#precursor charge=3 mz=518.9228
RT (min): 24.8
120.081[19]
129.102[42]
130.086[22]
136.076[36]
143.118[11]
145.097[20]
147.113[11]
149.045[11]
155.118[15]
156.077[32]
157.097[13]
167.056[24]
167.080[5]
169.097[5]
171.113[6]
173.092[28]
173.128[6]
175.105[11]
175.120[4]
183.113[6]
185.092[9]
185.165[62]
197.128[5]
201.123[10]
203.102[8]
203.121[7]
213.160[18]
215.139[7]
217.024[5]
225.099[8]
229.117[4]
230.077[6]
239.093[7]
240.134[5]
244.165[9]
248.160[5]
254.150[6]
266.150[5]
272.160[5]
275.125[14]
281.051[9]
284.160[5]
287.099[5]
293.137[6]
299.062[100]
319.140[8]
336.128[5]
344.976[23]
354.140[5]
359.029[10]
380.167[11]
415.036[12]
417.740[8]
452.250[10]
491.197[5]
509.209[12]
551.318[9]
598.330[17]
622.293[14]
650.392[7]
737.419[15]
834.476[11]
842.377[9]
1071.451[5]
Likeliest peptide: LVTAVNDGYLESHH
Probability correct: 99%
Alternatives: none
Modified residues: none
Chemical formula: C68H103N19O23
Calculated monoisotopic mass: 1553.7474 Da
Explained intensity: 29%
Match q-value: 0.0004
Source protein: 60S ribosomal protein L8 (AA0117_g6787, A0A177D7N9)
Measured neutral mass: 1553.747 Da
Specificity: one end was not made by the enzyme
Annotated peaks: 136.08 imm(Y), 156.08 y1, 185.17 a2, 213.16 b2, 254.15 VTA-H2O internal, 272.16 VTA internal, 275.13 y2-H2O, 287.10 NDG internal, 293.14 y2, 336.13 ESH-H2O internal, 354.14 ESH internal, 380.17 y3, 491.20 y4-H2O, 509.21 y4, 622.29 y5, 842.38 y7, 1071.45 y9

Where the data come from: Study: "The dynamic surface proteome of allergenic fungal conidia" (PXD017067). The study profiles surface-exposed and secreted proteins of allergenic fungal conidia by trypsin shaving, comparing the Aspergillus fumigatus surface proteome across growth temperatures and germination stages, and extends the comparison to Alternaria alternata, Penicillium rubens and Cladosporium herbarum. The peptides result from digestion with trypsin. MS used: Q Exactive.